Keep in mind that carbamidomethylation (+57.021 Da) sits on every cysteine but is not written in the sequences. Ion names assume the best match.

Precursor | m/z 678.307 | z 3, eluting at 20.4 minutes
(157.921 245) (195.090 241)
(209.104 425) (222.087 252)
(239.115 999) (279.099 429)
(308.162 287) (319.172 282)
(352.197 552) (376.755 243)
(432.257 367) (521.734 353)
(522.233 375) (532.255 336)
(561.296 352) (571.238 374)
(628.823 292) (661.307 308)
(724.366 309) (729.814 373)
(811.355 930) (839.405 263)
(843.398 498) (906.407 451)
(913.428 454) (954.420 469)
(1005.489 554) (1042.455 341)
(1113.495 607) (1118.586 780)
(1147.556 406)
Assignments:
y3: 319.172
y4: 432.257
y5: 561.296
y6: 724.366
y13^2+: 729.814
y14^2+: 811.355
y7: 839.405
y8: 954.420
Ranked matches:
#1 NPTVYDSSSKDDYEISGR (confidence 0.90)
PTMs: none | Matched intensity: 25% | Cleavages seen: 8 of 17 | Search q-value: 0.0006 | Observed mass: 2031.899 Da | Order not fixed by the main ion series: N1-V4, D6-K10, S16-R18

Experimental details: The peptides result from digestion with trypsin. Precursors were fragmented using HCD.